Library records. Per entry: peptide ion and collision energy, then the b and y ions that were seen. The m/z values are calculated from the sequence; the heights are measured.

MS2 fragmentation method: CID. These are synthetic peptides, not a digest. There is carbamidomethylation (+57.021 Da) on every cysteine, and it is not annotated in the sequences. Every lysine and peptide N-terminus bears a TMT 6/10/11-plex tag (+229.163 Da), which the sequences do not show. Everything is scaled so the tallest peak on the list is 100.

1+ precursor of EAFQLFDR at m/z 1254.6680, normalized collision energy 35
430.250	2	b2
577.318	4	b3
705.377	11	b4
818.461	12	b5
825.425	1	y6
896.462	21	y7
965.529	8	b6
1080.556	100	b7

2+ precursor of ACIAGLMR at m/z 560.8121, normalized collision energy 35
175.119	18	y1
274.155	1	y5++
301.207	16	b1
306.159	3	y2
419.243	2	y3
461.238	25	b2
476.265	11	y4
547.302	21	y5
574.322	20	b3
645.359	31	b4
660.386	15	y6
702.381	76	b5
815.465	100	b6
820.417	44	y7
946.505	43	b7

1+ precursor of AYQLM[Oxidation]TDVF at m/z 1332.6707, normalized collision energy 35
464.271	5	b2
481.229	2	y4
592.329	20	b3
705.413	24	b4
852.449	15	b5
953.496	11	b6
1032.471	2	y8
1068.523	86	b7
1167.592	100	b8

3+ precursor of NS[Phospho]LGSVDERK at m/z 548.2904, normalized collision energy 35
266.692	9	y2++
331.213	100	y3++
344.213	1	b1
376.276	6	y1
388.727	2	y4++
438.261	2	y5++
481.777	3	y6++
510.288	12	y7++
511.211	4	b2
532.377	3	y2
566.830	23	y8++
634.298	1	b9++
661.419	2	y3
681.317	1	b4
982.444	14	b7

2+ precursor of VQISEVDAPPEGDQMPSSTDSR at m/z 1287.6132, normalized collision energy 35
377.178	1	y3
457.297	4	b2
570.381	4	b3
652.290	1	y6
657.413	4	b4
749.342	14	y7
786.456	16	b5
787.841	4	y15++
845.355	1	y16++
880.383	4	y8
885.524	11	b6
1000.551	100	b7
1002.926	6	y19++
1008.441	21	y9
1071.588	51	b8
1123.468	3	y10
1168.641	3	b9
1180.490	13	y11
1309.532	2	y12
1394.736	6	b11
1406.585	10	y13
1451.758	2	b12
1503.638	45	y14
1566.785	17	b13
1574.675	55	y15
1689.702	4	y16
1788.771	4	y17
1825.884	6	b15

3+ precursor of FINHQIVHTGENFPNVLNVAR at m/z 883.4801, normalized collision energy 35
345.224	3	y3
371.216	12	b4++
377.239	11	b1
435.245	82	b5++
441.761	3	y8++
459.267	9	y4
490.323	11	b2
491.787	66	b6++
541.321	43	b7++
572.352	20	y5
604.366	35	b3
609.851	62	b8++
636.838	3	y11++
660.375	51	b9++
665.349	3	y12++
671.420	11	y6
688.885	8	b10++
715.873	1	y13++
741.424	40	b4
753.407	55	b11++
784.402	60	y14++
785.463	17	y7
810.428	82	b12++
833.937	26	y15++
869.483	52	b5
932.489	4	b14++
954.508	10	y17++
982.567	65	b6
989.510	13	b15++
1023.037	4	y18++
1029.584	41	y9
1039.044	11	b16++
1080.059	3	y19++
1081.636	100	b7
1095.587	19	b17++
1136.601	8	y20++
1143.627	45	y10
1152.608	12	b18++
1202.142	8	b19++
1218.694	9	b8
1237.661	10	b20++
1272.670	15	y11
1329.691	70	y12
1430.739	55	y13
1567.798	19	y14
1666.866	6	y15
1779.950	3	y16

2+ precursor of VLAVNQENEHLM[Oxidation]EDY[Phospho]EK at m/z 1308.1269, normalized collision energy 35
376.276	4	y1
442.323	9	b2
505.318	2	y2
513.360	15	b3
612.428	15	b4
726.471	11	b5
748.348	33	y3
854.530	12	b6
863.375	11	y4
934.456	1	b14++
983.572	17	b7
992.418	1	y5
1002.416	3	y13++
1051.951	2	y14++
1055.971	3	b15++
1087.469	5	y15++
1097.615	13	b8
1120.493	3	b16++
1139.453	11	y6
1144.011	11	y16++
1226.658	100	b9
1252.537	18	y7
1363.717	18	b10
1389.596	9	y8
1476.801	14	b11
1518.639	2	y9
1623.836	5	b12
1632.681	6	y10
1752.879	5	b13
1761.724	1	y11
1867.906	15	b14

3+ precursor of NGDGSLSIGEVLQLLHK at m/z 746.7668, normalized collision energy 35
257.171	10	y2++
313.713	6	y3++
344.213	2	b1
370.255	5	y4++
376.276	48	y1
401.235	1	b2
434.284	3	y5++
490.826	10	y6++
513.335	100	y2
516.262	30	b3
540.361	7	y7++
573.283	2	b4
604.882	2	y8++
626.419	60	y3
633.393	6	y9++
660.315	8	b5
689.935	4	y10++
733.451	2	y11++
739.503	20	y4
773.399	26	b6
789.993	2	y12++
833.509	1	y13++
860.431	19	b7
862.019	18	y14++
867.561	18	y5
919.533	2	y15++
932.012	11	b16++
948.044	2	y16++
973.515	21	b8
980.645	16	y6
1030.537	8	b9
1079.714	3	y7
1159.579	29	b10
1208.756	1	y8
1258.648	17	b11
1265.778	4	y9
1371.732	10	b12
1499.790	5	b13
1612.874	3	b14
1725.958	5	b15

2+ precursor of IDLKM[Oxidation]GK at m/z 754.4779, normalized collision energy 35
343.254	12	b1
376.276	11	y1
433.297	11	y2
458.281	63	b2
464.815	5	b4++
525.841	100	y5++
538.333	4	b5++
566.844	4	b6++
571.365	10	b3
580.333	8	y3
583.354	13	y6++
928.623	19	b4
937.591	8	y4
1050.675	44	y5
1075.659	8	b5
1132.680	9	b6
1165.702	16	y6

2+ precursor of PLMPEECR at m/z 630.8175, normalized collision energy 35
327.223	1	b1
335.150	83	y2
345.647	1	y5++
440.307	46	b2
464.192	35	y3
571.348	100	b3
593.235	4	y4
668.400	1	b4
690.288	58	y5
797.443	53	b5
821.328	24	y6
926.485	97	b6
934.412	10	y7
1086.516	13	b7

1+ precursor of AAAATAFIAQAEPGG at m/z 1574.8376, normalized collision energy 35
443.282	1	b3
514.319	4	b4
615.366	7	b5
686.403	16	b6
833.472	32	b7
946.556	39	b8
1017.593	26	b9
1145.652	30	b10
1216.689	32	b11
1345.731	100	b12
1442.784	1	b13
1499.806	2	b14

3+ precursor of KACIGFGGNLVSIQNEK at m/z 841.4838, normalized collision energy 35
329.736	1	b2++
374.214	1	y4++
376.276	25	y1
409.752	4	b3++
430.756	1	y5++
466.294	4	b4++
474.272	1	y6++
494.804	10	b5++
505.318	13	y2
568.339	14	b6++
580.348	1	y8++
587.428	6	b1
596.849	11	b7++
619.361	37	y3
625.360	8	b8++
637.369	5	y9++
658.465	2	b2
665.880	2	y10++
682.381	55	b9++
694.391	2	y11++
738.924	90	b10++
747.420	46	y4
767.925	4	y12++
788.458	96	b11++
796.436	4	y13++
818.496	6	b3
831.974	25	b12++
852.978	1	y14++
860.504	20	y5
888.516	10	b13++
931.580	10	b4
932.993	4	y15++
947.536	100	y6
952.545	17	b14++
968.512	1	y16++
988.601	5	b5
1009.567	13	b15++
1046.604	34	y7
1074.088	20	b16++
1135.670	5	b6
1159.688	5	y8
1192.691	2	b7
1249.713	4	b8
1273.731	1	y9
1330.753	2	y10
1363.756	4	b9
1387.774	4	y11
1476.840	4	b10
1575.908	4	b11